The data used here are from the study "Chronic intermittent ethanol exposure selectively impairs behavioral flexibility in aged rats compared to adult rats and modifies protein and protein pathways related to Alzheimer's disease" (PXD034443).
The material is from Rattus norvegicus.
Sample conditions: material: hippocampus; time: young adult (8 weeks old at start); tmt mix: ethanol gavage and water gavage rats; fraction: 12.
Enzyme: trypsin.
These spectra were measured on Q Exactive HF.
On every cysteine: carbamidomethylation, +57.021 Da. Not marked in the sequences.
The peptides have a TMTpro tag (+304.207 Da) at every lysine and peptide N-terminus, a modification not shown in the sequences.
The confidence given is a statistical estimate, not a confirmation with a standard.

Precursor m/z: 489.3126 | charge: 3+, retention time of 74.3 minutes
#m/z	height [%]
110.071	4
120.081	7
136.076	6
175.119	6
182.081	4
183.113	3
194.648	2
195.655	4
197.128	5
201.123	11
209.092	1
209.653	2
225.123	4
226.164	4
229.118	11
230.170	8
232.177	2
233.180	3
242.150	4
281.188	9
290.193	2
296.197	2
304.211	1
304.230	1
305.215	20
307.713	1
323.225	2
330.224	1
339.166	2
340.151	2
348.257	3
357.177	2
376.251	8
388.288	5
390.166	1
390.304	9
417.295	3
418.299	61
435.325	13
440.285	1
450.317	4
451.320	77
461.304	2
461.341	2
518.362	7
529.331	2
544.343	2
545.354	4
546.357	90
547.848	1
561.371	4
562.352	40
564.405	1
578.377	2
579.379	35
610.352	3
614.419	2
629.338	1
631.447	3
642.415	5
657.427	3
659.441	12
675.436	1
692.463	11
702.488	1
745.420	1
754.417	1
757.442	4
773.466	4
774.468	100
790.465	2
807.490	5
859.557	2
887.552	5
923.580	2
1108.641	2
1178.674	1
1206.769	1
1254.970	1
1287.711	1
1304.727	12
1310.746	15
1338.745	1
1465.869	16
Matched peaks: 451.320 (y1), 226.164 (y1(2+)), 579.379 (y2), 290.193 (y2(2+)), 692.463 (y3), 807.490 (y4), 418.299 (b1), 546.357 (b2), 659.441 (b3), 774.468 (b4), 887.552 (b5), 561.371 (y2-H2O), 562.352 (y2-NH3), 675.436 (y3-NH3), 790.465 (y4-NH3), 529.331 (b2-NH3), 642.415 (b3-NH3), 757.442 (b4-NH3), 390.304 (a1), 518.362 (a2), 631.447 (a3), 859.557 (a5), 201.123 (int(LD-CO)), 229.118 (int(LD)), 242.150 (int(QL)), 357.177 (int(QLD)), 305.215 (tag ion)
Best candidate: LQLDLQK
Match confidence: probable, 85%
Alternatives: LQIDLQK - unlikely, 15%
Mass alone cannot separate the I and L versions.
Backbone bonds with an ion: 6 of 6 | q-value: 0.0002